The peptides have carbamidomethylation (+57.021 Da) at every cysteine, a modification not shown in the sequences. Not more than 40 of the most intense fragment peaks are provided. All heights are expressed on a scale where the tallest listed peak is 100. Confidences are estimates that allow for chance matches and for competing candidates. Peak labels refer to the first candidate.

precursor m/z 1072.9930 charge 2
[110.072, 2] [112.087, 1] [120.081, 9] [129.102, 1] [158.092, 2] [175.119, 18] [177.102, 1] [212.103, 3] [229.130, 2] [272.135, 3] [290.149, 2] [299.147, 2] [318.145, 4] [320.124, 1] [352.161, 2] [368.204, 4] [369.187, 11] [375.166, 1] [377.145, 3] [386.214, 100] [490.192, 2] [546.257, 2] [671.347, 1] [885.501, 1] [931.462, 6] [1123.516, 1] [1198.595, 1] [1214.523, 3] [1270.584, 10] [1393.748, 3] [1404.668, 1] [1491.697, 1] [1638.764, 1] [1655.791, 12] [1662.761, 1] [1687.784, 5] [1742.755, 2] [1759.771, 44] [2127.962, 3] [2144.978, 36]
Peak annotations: 175.119: y1; 386.214: y3; 671.347: y6; 931.462: y8; 1655.791: y14; 318.145: b3; 375.166: b4; 490.192: b5; 1214.523: b11; 1759.771: b16; 158.092: y1-NH3; 272.135: y2-NH3; 368.204: y3-H2O; 369.187: y3-NH3; 1404.668: y12-NH3; 1491.697: y13-NH3; 1638.764: y14-NH3; 1742.755: b16-NH3; 290.149: a3; 2144.978: prec; 212.103: int PN; 320.124: int FGD; 377.145: int GFGD; 546.257: int PYGLD; 112.087: imm. R-NH3; 120.081: imm. F
Assignment: (ac)-AGFGDFSGYNRPYGLDPNR (fairly confident, 90%)
Formula: C96H133N27O30 | Theoretical neutral mass: 2143.9712 Da | Precursor mass error: +0.1 ppm | Matched intensity: 88% | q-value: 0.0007 | Protein: Mitochondrial outer membrane protein SLC25A46 (LOC118274043, A0A2H1W9F0) | Protein's organism: Spodoptera frugiperda | Order taken from the database: A1-F3, F6-R11, P12-Y13, G14-D16, P17-N18

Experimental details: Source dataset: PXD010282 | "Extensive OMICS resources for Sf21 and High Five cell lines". Species listed for the study: Spodoptera frugiperda and Trichoplusia ni. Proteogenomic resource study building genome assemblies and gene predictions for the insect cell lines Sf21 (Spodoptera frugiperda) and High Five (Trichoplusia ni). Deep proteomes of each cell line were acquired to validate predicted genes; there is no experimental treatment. Conditions of this sample: strain: Sf21; material: cells; extract: tryptic peptides, high pH reversed-phase prefractionated; method: MaxQuant Andromeda peak list, HCD FTMS. Proteolysis: trypsin. These are deconvoluted peaks, so an ion of higher charge, the precursor included, can appear at its 1+ m/z.